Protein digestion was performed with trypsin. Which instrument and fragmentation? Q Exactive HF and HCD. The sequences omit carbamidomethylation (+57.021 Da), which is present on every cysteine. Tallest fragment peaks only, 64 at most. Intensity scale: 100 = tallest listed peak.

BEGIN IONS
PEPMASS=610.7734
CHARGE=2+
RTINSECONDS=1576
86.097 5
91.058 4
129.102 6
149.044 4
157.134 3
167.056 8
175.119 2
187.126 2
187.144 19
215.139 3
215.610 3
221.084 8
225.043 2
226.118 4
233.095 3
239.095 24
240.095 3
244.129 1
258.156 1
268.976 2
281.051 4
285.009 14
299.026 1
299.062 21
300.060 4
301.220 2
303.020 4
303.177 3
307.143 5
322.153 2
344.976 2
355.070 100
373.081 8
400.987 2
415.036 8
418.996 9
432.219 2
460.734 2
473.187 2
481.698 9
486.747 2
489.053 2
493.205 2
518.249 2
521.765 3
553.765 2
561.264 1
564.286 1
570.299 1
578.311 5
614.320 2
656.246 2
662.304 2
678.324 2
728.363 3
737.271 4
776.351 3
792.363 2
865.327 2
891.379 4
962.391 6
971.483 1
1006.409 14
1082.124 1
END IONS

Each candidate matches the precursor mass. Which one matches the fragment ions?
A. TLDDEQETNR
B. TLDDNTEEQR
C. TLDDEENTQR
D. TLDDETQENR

Final answer: B, TLDDNTEEQR.

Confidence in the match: very high, 99%
Fragment assignments: 175.12: y1, 303.18: y2, 432.22: y3, 561.26: y4, 662.30: y5, 776.35: y6, 891.38: y7, 1006.41: y8, 215.14: b2, 187.14: a2, 86.10: immonium L/I